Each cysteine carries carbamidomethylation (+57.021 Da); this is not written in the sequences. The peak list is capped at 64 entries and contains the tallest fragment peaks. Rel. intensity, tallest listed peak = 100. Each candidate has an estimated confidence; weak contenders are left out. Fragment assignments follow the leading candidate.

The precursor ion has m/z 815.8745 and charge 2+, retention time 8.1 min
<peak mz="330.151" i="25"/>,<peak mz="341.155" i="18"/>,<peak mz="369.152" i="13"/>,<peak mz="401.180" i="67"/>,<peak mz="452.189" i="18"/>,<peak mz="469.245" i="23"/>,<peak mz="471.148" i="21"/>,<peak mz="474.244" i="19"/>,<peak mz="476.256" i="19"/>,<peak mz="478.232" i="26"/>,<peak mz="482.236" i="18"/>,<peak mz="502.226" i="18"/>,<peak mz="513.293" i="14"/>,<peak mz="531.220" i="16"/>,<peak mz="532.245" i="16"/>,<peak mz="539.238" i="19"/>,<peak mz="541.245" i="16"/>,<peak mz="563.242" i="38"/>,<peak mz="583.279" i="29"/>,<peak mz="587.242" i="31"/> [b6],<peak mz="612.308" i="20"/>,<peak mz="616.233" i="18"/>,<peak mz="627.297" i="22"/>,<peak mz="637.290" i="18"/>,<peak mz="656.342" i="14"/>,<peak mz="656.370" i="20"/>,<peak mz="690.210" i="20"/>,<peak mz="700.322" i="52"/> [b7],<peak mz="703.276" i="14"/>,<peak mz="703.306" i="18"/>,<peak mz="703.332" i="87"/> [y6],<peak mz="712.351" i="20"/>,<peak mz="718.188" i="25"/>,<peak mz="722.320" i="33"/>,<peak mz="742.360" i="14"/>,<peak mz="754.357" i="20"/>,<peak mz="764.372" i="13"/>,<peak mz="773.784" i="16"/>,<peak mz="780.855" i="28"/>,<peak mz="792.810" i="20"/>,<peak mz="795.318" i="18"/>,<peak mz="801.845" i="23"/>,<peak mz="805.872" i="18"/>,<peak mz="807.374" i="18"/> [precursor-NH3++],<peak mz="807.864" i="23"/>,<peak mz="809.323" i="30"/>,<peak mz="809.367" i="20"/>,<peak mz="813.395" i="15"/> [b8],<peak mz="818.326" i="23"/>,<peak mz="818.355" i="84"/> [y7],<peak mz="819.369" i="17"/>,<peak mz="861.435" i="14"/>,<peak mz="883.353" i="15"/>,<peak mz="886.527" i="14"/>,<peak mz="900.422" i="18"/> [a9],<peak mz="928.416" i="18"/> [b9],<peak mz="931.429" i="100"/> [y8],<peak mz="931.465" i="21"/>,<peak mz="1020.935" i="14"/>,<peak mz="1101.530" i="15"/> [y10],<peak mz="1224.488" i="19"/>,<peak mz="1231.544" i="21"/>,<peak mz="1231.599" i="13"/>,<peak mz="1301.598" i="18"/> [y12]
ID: AEEAEGILDPQDSEK (confidence 90%)
Backbone bonds with an ion: 6 of 14
Taxon: Mus musculus
Precursor neutral mass: 1629.734 Da
Stretches of unproven order: A1-E3, A4-E5, P10-K15

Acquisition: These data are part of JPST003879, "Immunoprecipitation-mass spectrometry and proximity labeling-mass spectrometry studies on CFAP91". Species: Mus musculus. Experimental condition: method: nanoLC-MS/MS, timsTOF Pro. Digestion: trypsin.